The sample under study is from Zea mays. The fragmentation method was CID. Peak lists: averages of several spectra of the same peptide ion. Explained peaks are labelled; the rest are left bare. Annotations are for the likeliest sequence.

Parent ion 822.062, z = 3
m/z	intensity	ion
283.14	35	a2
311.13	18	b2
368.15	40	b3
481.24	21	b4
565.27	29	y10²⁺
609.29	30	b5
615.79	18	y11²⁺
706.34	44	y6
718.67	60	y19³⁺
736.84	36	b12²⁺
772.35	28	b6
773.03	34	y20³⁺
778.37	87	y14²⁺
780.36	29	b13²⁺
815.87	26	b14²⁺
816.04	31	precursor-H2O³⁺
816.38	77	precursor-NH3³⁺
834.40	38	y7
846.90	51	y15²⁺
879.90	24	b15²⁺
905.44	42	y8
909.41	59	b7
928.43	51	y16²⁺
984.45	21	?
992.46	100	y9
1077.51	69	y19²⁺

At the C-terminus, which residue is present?
Arginine (R)

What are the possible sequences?
FYGLQYHPEVTHSAQGMETLR, firm